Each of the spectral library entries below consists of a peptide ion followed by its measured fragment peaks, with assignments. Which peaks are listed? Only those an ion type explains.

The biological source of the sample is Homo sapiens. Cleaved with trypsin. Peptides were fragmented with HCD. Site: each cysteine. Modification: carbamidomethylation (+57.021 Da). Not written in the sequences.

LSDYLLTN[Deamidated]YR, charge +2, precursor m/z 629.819
-----
mz=136.076; rel=16; ion=imm Y
mz=158.093; rel=3; ion=y(1)-NH3
mz=173.129; rel=11; ion=a(2)
mz=175.119; rel=9; ion=y(1)
mz=183.113; rel=4; ion=b(2)-H2O
mz=201.124; rel=9; ion=b(2)
mz=249.160; rel=6; ion=int(YL-CO)
mz=251.103; rel=12; ion=int(DY-CO)
mz=277.155; rel=7; ion=int(YL)
mz=279.098; rel=7; ion=int(DY)
mz=298.140; rel=14; ion=b(3)-H2O
mz=316.151; rel=15; ion=b(3)
mz=321.156; rel=6; ion=y(2)-NH3
mz=338.183; rel=100; ion=y(2)
mz=348.120; rel=3; ion=int(SDY-H2O)
mz=366.130; rel=13; ion=int(SDY)
mz=392.182; rel=4; ion=int(DYL)
mz=451.219; rel=9; ion=a(4)
mz=453.210; rel=4; ion=y(3)
mz=461.203; rel=3; ion=b(4)-H2O
mz=479.214; rel=7; ion=b(4)
mz=554.258; rel=15; ion=y(4)
mz=564.304; rel=3; ion=a(5)
mz=592.299; rel=3; ion=b(5)
mz=667.342; rel=40; ion=y(5)
mz=780.426; rel=24; ion=y(6)
mz=943.490; rel=15; ion=y(7)
mz=1058.516; rel=15; ion=y(8)
mz=1145.549; rel=9; ion=y(9)
-----
Assignment confidence: 0.99

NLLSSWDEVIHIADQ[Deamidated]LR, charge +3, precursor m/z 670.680
-----
mz=159.091; rel=19; ion=imm W
mz=173.128; rel=7; ion=int(LS-CO)
mz=175.119; rel=22; ion=y(1)
mz=183.113; rel=22; ion=int(LS-H2O)
mz=199.180; rel=20; ion=int(LL-CO)
mz=200.139; rel=100; ion=a(2)
mz=201.123; rel=12; ion=int(LS)
mz=227.175; rel=10; ion=int(LL)
mz=228.134; rel=40; ion=b(2)
mz=251.149; rel=9; ion=int(IH)
mz=288.203; rel=24; ion=y(2)
mz=341.218; rel=24; ion=b(3)
mz=417.246; rel=22; ion=y(3)
mz=427.233; rel=8; ion=y(7)(2+)
mz=532.272; rel=10; ion=y(4)
mz=603.308; rel=32; ion=y(5)
mz=655.337; rel=6; ion=y(11)(2+)
mz=716.392; rel=30; ion=y(6)
mz=748.376; rel=8; ion=y(12)(2+)
mz=748.878; rel=9; ion=y(12)(2+) 13C
mz=791.899; rel=10; ion=y(13)(2+)
mz=835.409; rel=20; ion=y(14)(2+)
mz=835.912; rel=24; ion=y(14)(2+) 13C
mz=853.452; rel=68; ion=y(7)
mz=891.954; rel=16; ion=y(15)(2+)
mz=966.537; rel=46; ion=y(8)
mz=1065.605; rel=15; ion=y(9)
mz=1194.647; rel=10; ion=y(10)
mz=1309.670; rel=16; ion=y(11)
-----
Assignment confidence: 0.99